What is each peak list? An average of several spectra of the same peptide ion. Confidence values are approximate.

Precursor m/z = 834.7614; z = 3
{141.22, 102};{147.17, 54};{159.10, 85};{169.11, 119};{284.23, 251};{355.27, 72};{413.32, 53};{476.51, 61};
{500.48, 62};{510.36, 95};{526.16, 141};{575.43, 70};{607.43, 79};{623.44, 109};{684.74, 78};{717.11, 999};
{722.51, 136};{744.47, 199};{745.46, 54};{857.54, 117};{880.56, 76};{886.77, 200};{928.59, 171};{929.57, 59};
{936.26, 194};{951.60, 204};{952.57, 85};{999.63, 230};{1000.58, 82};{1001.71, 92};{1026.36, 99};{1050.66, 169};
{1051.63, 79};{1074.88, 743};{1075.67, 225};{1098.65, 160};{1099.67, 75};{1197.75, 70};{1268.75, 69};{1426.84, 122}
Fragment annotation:
- 147.17: y1
- 159.10: immonium W
- 169.11: b2-H2O
- 284.23: b3
- 355.27: b4
- 476.51: y14+++
- 500.48: y9++
- 607.43: y5
- 684.74: y19+++
- 717.11: y20+++
- 744.47: y6
- 745.46: y6 isotope
- 857.54: y7
- 928.59: y8
- 929.57: y8 isotope
- 999.63: y9
- 1000.58: y9 isotope
- 1026.36: y19++
- 1074.88: y20++
- 1098.65: y10
- 1099.67: y10 isotope
- 1197.75: y11
- 1268.75: y12
- 1426.84: y14
ID: DAPAPPWELVSAAVVAALHDDVMK
Confidence in the match: near certain, 99%
Could also be: nothing close
Elemental formula: C113H176N28O34S
Theoretical neutral mass: 2501.2624 Da
Bonds covered: 13 of 23
Stretches of unproven order: D1-P3, P6-V10, S11-A12, D20-M23

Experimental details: Organism of origin: Zea mays. Fragmentation mode: HCD. Fragment masses are of low resolution, good to about 0.5 m/z.